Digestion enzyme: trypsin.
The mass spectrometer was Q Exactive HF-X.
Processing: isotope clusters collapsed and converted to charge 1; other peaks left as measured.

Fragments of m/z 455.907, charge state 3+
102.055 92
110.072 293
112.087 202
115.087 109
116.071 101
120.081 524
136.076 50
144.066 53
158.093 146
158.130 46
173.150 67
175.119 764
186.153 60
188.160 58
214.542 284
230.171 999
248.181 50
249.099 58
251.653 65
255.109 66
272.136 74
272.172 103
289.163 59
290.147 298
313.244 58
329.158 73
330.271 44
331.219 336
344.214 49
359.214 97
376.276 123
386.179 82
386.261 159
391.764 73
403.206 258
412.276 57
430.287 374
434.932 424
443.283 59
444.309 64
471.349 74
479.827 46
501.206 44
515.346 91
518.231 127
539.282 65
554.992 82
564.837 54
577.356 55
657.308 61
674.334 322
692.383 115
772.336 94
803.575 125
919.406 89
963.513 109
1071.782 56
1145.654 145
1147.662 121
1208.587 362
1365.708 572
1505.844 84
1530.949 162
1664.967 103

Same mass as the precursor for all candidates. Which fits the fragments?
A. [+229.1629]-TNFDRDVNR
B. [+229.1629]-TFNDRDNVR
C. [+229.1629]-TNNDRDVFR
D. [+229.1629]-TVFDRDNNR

Answer: D
Matched b and y ion counts: 4 for A, 2 for B, 4 for C and 11 for D.

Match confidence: almost certain, 99%
Fragment assignments:
imm. R-NH3 112.087
imm. F 120.081
y1-NH3 158.093
y1 175.119
whole tag 230.171
y2-NH3 272.136
y2 289.163
y5-NH3 2+ 329.158
b1 331.219
y3-NH3 386.179
y3 403.206
b2-H2O 412.276
b2 430.287
y4-NH3 501.206
y4 518.231
b7 2+ 539.282
b3 577.356
y5-NH3 657.308
y5 674.334
b4 692.383
y6-NH3 772.336
y7-NH3 919.406
b6 963.513
precursor 1365.708